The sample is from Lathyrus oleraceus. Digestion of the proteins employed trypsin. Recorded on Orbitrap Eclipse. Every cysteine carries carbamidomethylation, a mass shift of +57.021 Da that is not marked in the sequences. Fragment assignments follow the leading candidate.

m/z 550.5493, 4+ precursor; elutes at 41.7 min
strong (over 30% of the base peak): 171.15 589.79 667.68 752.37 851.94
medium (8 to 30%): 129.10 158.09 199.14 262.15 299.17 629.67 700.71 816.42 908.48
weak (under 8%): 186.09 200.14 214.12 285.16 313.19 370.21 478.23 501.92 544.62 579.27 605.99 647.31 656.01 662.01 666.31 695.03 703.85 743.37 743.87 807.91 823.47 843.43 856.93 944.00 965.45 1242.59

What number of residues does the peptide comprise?
The peptide has 21 residues.

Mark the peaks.
ion	m/z
y2 +SR	262.15
y4 +SE	478.23
y5 +T	579.27
y6 +S	666.31
y9 +GEI	965.45
y11²⁺ +GR	589.79
y12²⁺ +D	647.31
y13²⁺ +I	703.85
y14²⁺ +P	752.37
y14³⁺	501.92
y15²⁺ +K	816.42
y15³⁺	544.62
y16²⁺ +A	851.94
y17²⁺ +L	908.48
y17³⁺	605.99
y18²⁺ +A	944.00
y18³⁺	629.67
y19³⁺ +N	667.68
y20³⁺ +V	700.71
b2 +VV	199.14
b3 +N	313.19
y1-NH3	158.09
y14-H2O²⁺	743.37
y14-NH3²⁺	743.87
y15-NH3²⁺	807.91
y16-NH3²⁺	843.43
a2	171.15
internal NA	186.09
internal AK	200.14
internal VN	214.12
internal VNA	285.16
internal NAL	299.17
internal NALA	370.21

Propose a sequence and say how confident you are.
VVNALAKPIDGRGEISTSESR, probability 99%